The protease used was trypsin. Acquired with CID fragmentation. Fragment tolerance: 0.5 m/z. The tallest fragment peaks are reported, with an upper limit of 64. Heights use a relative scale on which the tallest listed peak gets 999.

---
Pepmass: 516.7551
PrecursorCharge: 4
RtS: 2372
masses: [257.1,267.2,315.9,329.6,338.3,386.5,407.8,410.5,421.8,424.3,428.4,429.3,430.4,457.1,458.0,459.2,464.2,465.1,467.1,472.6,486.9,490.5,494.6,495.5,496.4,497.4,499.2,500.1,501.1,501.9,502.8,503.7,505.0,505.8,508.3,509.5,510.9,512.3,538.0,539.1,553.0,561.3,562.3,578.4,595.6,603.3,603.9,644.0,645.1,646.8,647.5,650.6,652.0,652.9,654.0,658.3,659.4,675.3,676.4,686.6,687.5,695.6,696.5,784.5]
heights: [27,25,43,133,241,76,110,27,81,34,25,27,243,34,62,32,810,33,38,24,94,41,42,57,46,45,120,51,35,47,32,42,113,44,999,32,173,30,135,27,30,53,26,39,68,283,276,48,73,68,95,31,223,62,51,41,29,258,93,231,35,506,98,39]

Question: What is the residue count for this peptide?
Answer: 19 residues.

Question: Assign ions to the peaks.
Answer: {"464.2": "y13+++", "695.6": "y13++", "603.3": "b11++ or y11++", "675.3": "b6", "430.4": "b8++ or y8++", "338.3": "b6++", "686.6": "y13-H2O++", "652.0": "b12++", "538.0": "y10++", "647.5": "y6", "676.4": "b6 isotope", "561.3": "b5", "562.3": "b5 isotope"}

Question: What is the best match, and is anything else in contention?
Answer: SGRPYNPSMSKPDGWGVTK
Confidence: confident
Next best: none found

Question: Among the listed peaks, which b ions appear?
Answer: b5, b6 and b12.

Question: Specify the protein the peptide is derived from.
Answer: Betaine--homocysteine S-methyltransferase 1 (BHMT, Q93088), residues 359 to 377.

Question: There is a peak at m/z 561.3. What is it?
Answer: That peak, m/z 561.3, is b5: the first 5 residues (SGRPY), charge 1+.